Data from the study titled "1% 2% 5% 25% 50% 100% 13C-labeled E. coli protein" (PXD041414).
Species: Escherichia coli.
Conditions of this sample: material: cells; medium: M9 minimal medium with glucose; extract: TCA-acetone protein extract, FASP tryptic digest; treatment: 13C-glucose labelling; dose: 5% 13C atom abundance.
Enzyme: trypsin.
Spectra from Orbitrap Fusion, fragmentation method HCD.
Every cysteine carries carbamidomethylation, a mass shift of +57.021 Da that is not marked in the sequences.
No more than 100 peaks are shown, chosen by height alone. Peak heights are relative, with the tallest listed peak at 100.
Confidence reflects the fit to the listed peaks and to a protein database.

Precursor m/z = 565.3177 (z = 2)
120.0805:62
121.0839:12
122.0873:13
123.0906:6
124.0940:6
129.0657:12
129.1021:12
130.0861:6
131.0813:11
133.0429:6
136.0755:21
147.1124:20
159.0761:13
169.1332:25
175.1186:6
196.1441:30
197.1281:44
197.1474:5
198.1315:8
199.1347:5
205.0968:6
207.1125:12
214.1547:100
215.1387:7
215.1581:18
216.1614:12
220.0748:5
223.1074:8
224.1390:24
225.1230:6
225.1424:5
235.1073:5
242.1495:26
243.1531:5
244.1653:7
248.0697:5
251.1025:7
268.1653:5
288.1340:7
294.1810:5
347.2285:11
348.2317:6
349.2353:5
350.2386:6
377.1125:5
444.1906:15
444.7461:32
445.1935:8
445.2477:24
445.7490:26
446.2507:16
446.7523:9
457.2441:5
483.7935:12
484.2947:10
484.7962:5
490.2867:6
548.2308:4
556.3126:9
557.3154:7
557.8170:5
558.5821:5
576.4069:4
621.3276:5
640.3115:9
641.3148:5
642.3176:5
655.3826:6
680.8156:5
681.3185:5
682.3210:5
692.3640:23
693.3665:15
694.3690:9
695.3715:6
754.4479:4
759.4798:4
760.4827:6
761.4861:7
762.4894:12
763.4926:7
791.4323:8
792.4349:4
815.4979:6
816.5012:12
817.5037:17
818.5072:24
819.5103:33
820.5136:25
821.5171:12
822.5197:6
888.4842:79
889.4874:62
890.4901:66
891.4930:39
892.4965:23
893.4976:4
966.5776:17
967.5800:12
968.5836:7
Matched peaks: 147.11 (y1 +K), 490.29 (y4 +TLE), 621.33 (y5 +M), 692.36 (y6 +A), 791.43 (y7 +V), 888.48 (y8 +P), 444.75 (y8^2), 242.15 (b2 +QI), 129.10 (y1-H2O), 130.09 (y1-NH3), 224.14 (b2-H2O), 225.12 (b2-NH3), 214.15 (a2), 556.31 (precursor-H2O^2), 268.17 (internal PVA), 215.16 (a2 iso1), 225.14 (b2-H2O iso1), 243.15 (b2 iso1), 445.25 (y8^2 iso1), 445.75 (y8^2 iso2), 446.25 (y8^2 iso3), 693.37 (y6 iso1), 694.37 (y6 iso2), 695.37 (y6 iso3), 792.43 (y7 iso1), 889.49 (y8 iso1), 890.49 (y8 iso2), 891.49 (y8 iso3)
Candidate peptides: {"QIPVAMTLEK": "confident"}
Modifications: none; Molecular formula: C50H88N12O15S; Precursor mass error: -0.4 ppm; Bonds covered: 6 of 9; Neutral mass: 1128.621 Da
Likely co-fragmented peptide: CSEVVVYFK (2+), giving 248.07 (b2), 294.18 (y2), 377.11 (b3), 457.24 (y3), 655.38 (y5), 754.45 (y6)